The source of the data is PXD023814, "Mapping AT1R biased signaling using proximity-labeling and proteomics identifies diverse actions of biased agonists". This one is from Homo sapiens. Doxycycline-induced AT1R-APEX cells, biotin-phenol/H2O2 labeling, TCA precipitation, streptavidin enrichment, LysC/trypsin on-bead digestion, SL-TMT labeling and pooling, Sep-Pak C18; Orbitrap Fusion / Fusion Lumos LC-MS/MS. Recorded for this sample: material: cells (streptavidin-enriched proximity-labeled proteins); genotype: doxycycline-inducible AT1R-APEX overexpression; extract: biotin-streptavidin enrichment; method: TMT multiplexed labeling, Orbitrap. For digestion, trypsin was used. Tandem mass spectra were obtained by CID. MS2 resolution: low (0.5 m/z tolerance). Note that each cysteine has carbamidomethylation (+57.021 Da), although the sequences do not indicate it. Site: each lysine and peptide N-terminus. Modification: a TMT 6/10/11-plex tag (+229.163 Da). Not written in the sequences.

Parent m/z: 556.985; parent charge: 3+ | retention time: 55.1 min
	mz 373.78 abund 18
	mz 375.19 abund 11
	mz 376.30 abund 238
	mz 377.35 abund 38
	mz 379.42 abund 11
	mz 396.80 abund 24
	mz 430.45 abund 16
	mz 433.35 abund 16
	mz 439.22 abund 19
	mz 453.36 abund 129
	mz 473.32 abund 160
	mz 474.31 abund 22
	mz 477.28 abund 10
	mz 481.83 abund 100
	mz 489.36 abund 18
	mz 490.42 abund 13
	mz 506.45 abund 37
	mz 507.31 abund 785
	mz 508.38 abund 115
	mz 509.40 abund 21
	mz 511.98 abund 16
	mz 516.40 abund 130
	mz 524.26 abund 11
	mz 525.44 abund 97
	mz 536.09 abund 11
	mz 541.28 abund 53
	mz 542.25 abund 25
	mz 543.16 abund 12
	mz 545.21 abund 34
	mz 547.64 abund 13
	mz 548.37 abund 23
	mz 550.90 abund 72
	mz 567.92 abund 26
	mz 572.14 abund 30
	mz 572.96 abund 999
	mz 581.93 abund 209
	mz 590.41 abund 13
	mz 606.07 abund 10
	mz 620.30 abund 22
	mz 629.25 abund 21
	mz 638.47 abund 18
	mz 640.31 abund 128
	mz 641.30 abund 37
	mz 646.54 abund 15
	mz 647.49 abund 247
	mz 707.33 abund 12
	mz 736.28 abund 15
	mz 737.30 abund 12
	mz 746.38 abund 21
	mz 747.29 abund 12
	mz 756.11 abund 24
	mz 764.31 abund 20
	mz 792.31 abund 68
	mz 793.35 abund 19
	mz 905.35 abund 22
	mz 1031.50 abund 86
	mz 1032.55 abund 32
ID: GDGGIYIGSIMK
Certainty: high
Chemical formula: C69[13C]8H127N15[15N]2O21S
Monoisotopic mass: 1667.9322 Da
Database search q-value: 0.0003
Order taken from the database: G1-I5
Fragment assignments: 376.30 -> y1; 377.35 -> y1 isotope; 396.80 -> b6++; 453.36 -> b7++; 481.83 -> b8++; 507.31 -> y2; 508.38 -> y2 isotope; 516.40 -> b4 or b9-H2O++; 525.44 -> b9++; 572.96 -> b10-H2O++; 581.93 -> b10++; 620.30 -> y3; 629.25 -> b5; 647.49 -> b11++; 746.38 -> y5-H2O; 747.29 -> y5-H2O isotope; 792.31 -> b6; 793.35 -> b6 isotope; 905.35 -> b7; 1031.50 -> b9-H2O; 1032.55 -> b9-H2O isotope